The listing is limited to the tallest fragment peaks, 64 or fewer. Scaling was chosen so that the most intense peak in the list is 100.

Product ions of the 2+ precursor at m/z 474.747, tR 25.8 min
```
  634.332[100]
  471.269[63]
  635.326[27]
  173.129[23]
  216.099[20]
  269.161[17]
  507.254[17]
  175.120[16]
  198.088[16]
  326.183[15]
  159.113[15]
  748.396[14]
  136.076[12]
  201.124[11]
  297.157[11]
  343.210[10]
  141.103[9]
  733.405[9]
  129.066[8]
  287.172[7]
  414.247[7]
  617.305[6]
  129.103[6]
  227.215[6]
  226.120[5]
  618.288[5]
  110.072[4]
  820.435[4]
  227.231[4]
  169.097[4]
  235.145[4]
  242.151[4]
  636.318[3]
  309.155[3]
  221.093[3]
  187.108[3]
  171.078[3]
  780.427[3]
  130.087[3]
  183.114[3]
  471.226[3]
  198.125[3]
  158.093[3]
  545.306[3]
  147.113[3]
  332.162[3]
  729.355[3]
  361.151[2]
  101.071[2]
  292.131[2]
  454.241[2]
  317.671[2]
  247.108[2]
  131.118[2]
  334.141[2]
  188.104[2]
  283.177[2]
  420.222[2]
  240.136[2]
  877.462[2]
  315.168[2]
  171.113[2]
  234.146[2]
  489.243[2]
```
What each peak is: 634.332 = y6; 471.269 = y5; 216.099 = b3; 175.120 = y1; 198.088 = b3-H2O; 326.183 = y3-NH3; 159.113 = internal-SV-CO; 136.076 = immonium Y; 297.157 = b4-H2O; 343.210 = y3; 141.103 = internal-AP-CO; 733.405 = y7; 129.066 = b2; 287.172 = a4; 414.247 = y4; 617.305 = y6-NH3; 226.120 = internal-GAP; 820.435 = y8; 169.097 = internal-AP; 309.155 = y6-NH3^2; 221.093 = internal-YG; 187.108 = internal-SV; 158.093 = y1-NH3; 101.071 = a2; 292.131 = internal-YGA; 454.241 = y5-NH3; 317.671 = y6^2; 188.104 = a3; 240.136 = internal-APA; 877.462 = y9; 315.168 = b4
Candidate sequences:
#1 AGSVYGAPAR (fairly confident, 90%)
Modified residues: none
Molecular formula: C41H65N13O13
Theoretical neutral mass: 947.4825 Da
Explained intensity: 66%
Bonds covered: 8 of 9
Organism: Danio rerio
Observed mass: 947.479 Da

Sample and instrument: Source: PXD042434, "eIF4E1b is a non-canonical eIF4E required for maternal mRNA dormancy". Organism: Danio rerio. Enzyme: trypsin. The fragmentation method was HCD.